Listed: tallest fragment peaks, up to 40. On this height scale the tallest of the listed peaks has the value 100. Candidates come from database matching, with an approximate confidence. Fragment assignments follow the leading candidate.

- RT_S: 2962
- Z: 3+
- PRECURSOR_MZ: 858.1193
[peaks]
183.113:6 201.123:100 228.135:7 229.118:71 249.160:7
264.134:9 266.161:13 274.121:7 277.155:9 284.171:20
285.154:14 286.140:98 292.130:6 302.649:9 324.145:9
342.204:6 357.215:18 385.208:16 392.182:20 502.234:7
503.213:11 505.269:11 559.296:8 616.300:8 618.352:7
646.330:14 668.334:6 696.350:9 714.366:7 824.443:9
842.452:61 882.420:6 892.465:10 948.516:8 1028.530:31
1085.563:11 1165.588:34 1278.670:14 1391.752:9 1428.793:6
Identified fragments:
- 284.17: y2 +HK
- 559.30: y4 +FQ
- 646.33: y5 +S
- 842.45: y7 +PV
- 1028.53: y8 +W
- 1165.59: y9 +H
- 1278.67: y10 +I
- 1391.75: y11 +L
- 948.52: y15++
- 229.12: b2 +DL
- 286.14: b3 +G
- 385.21: b4 +V
- 266.16: y2-H2O
- 824.44: y7-H2O
- 1085.56: y17-NH3++
- 201.12: a2
- 357.22: a4
- 228.14: VQ internal
- 249.16: YL-CO internal
- 264.13: QY-CO internal
- 277.16: YL internal
- 285.15: GVQ internal
- 292.13: QY internal
- 324.15: HW internal
- 342.20: LDL internal
- 392.18: YLD internal
- 505.27: YLDL internal
- 696.35: PVSFQH internal
Proposed peptide: DLGVQYLDLYLIHWPVSFQHK as its M+1 isotope
Conf.: good, 85%
Calculated mass: 2570.3322 Da

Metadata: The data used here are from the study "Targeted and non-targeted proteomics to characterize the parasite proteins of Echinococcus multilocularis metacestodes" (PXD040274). The sample derives from Echinococcus multilocularis. Conditions of this sample: material: metacestode vesicle tissue; method: nanoLC C18, Q Exactive, data-dependent label-free. Enzyme used for proteolysis: trypsin. Fragmentation = HCD.